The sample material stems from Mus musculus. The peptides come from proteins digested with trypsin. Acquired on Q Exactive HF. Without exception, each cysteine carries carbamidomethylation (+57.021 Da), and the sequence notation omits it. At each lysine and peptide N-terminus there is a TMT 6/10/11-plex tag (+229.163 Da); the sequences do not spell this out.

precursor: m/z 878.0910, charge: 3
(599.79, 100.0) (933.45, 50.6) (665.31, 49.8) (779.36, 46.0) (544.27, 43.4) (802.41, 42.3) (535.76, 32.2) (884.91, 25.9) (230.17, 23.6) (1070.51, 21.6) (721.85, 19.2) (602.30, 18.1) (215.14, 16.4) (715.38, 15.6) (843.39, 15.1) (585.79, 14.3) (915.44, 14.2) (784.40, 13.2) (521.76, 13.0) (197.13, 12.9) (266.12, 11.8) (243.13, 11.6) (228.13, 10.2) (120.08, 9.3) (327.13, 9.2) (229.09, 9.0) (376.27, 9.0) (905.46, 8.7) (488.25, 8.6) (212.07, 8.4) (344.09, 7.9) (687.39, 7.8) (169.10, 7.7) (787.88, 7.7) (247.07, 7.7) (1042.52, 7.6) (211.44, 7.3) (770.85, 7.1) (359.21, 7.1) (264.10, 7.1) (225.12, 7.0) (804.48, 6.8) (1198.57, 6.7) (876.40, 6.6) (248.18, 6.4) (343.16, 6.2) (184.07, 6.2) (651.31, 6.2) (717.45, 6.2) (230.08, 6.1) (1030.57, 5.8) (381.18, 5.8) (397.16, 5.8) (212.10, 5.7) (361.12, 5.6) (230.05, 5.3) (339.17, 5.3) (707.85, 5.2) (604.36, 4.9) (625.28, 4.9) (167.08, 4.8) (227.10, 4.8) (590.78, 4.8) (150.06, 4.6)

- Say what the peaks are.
  y1 +M 150.06; y2 +N 264.10; b1 +E 359.21; b2 +E 488.25; b3 +N 602.30; b4 +L 715.38; b5 +S 802.41; b6 +M 933.45; b7 +H 1070.51; b7++ 535.76; b8 +Q 1198.57; b8++ 599.79; b9++ +M 665.31; b10++ +L 721.85; b11++ +D 779.36; b12++ +Q 843.39; y2-NH3 247.07; y3-NH3 361.12; b5-H2O 784.40; b6-H2O 915.44; b8-H2O++ 590.78; b11-NH3++ 770.85; b13-H2O++ 884.91; a4 687.39; a6 905.46; a7 1042.52; TL-H2O internal 197.13; TL internal 215.14; LE-H2O internal 225.12; NL internal 228.13; NN internal 229.09; LE internal 243.13; HQ internal 266.12; MHQ internal 397.16; tag ion 230.17

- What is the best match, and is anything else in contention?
  EENLSMHQMLDQTLLELNNM (prob. 99%)

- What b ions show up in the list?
  b1, b2, b3, b4, b5, b6, b7, b8, b9, b10, b11 and b12.